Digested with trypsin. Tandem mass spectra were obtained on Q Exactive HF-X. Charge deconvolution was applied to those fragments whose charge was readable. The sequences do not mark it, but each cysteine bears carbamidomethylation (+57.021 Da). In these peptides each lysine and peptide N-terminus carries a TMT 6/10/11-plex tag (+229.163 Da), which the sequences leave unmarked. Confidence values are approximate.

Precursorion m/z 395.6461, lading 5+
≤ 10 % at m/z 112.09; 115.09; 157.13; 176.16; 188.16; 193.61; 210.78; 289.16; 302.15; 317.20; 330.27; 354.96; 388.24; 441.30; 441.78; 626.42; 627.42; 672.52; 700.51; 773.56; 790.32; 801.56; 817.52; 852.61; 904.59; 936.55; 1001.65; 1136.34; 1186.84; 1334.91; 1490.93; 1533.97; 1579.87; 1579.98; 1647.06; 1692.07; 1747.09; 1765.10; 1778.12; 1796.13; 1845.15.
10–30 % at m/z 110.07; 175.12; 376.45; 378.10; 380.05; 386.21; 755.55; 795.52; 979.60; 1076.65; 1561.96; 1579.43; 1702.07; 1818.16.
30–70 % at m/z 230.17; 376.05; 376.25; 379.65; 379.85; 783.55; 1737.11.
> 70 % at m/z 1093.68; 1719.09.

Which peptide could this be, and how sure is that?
{"IKT[+79.9663]PPKRPGGR": "99%"}

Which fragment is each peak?
ion	m/z
imm. R-17	112.09
y1	175.12
y4^2	193.61
cleaved tag	230.17
y3	289.16
p-98^5	376.05
p-98^5+i	376.25
p-98^5+2i	376.45
y4	386.21
y6-17^2	441.78
a2	672.52
b2	700.51
b3-98	783.55
y7-17	979.60
y8-17	1076.65
y8	1093.68
b6-98	1334.91
y10-98	1533.97

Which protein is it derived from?
Histone-lysine N-methyltransferase EZH2 (EZH2, Q15910), residues 343 to 353.

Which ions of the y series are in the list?
y1, y3, y4 and y8.

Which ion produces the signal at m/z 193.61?
Identity of m/z 193.61: y4^2 - the last 4 residues (PGGR), charge 2+.